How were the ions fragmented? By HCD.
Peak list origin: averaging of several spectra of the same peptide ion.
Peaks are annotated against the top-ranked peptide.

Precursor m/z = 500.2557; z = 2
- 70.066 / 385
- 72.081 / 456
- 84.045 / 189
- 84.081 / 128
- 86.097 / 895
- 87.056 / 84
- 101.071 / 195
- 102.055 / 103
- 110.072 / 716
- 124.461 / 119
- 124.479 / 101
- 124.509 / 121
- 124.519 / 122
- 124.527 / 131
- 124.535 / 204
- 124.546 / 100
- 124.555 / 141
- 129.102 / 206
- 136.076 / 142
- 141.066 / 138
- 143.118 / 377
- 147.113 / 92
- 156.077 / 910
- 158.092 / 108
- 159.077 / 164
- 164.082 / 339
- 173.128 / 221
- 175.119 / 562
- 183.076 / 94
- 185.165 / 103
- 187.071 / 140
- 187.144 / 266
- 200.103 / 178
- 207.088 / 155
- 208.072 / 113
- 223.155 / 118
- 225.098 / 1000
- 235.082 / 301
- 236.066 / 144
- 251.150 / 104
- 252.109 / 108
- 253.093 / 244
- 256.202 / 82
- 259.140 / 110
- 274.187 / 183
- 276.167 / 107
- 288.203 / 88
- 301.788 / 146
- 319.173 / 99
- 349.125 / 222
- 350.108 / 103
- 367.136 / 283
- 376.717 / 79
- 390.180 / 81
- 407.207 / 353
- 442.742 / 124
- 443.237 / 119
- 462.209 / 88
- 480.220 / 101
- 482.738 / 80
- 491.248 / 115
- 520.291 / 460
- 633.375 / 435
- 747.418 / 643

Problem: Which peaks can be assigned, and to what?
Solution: 225.098 [a2], 86.097 [Imm-L/I], 110.072 [Imm-H], 747.418 [y6], 175.119 [y1], 520.291 [y4], 633.375 [y5], 407.207 [y3], 235.082 [b2-H2O], 367.136 [b3], 253.093 [b2], 349.125 [b3-H2O], 236.066 [b2-NH3], 442.742 [y7(2+)], 443.237 [y7(2+) 13C], 491.248 [parent-H2O(2+)], 259.140 [y2-NH3], 252.109 [internal HN], 158.092 [y1-NH3], 276.167 [y2], 350.108 [b3-NH3], 480.220 [b4], 462.209 [b4-H2O], 87.056 [Imm-N], 390.180 [y3-NH3]

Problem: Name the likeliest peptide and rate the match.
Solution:
1) N[+0.9840]HNLIMTR	confident

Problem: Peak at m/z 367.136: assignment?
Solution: The peak at m/z 367.136 comes from b3, that is, the first 3 residues (NHN), charge 1+.

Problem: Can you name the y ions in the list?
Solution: y1, y2, y3, y4, y5, y6 and y7.

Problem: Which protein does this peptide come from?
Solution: Bifunctional chorismate mutase/prephenate dehydratase (pheA, P0A9J8), residues 320 to 327.

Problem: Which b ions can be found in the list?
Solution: b2, b3 and b4.